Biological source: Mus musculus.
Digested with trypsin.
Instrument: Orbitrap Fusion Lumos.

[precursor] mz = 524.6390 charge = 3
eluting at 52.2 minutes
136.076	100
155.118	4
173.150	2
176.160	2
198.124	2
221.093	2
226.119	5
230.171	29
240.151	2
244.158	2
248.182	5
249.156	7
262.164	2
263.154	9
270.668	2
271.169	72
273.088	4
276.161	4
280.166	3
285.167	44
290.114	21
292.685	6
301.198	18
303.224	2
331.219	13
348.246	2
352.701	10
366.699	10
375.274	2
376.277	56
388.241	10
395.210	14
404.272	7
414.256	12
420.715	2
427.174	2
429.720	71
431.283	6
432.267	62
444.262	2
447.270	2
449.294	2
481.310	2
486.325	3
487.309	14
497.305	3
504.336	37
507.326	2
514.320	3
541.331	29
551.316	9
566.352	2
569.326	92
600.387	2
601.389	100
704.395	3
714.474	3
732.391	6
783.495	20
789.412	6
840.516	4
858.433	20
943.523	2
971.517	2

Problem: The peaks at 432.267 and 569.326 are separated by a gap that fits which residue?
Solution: The spacing comes out at 137.059. That corresponds to histidine (H), residue mass 137.059.

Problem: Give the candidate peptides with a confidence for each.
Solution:
* [TMT6plex]-TTHYGS[Dehydrated]LPQK[TMT6plex] (prob. 90%)

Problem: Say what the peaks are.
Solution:
136.076: immonium Y
198.124: internal-PQ-CO
221.093: internal-YG
226.119: internal-PQ
230.171: intact tag
244.158: y2-NH3^2
276.161: b3-H2O^2
280.166: internal-S[Dehydrated]LP
285.167: b3^2
290.114: internal-YGS[Dehydrated]
292.685: y3-NH3^2
301.198: y3^2
303.224: a1
331.219: b1
366.699: b4^2
376.277: y1
395.210: b5^2
404.272: a2
414.256: b2-H2O
420.715: b6-H2O^2
427.174: internal-HYGS[Dehydrated]
429.720: b6^2
432.267: b2
486.325: y2-H2O
487.309: y2-NH3
504.336: y2
541.331: a3
551.316: b3-H2O
569.326: b3
601.389: y3
704.395: a4
714.474: y4
732.391: b4
783.495: y5
789.412: b5
840.516: y6
858.433: b6
943.523: a7
971.517: b7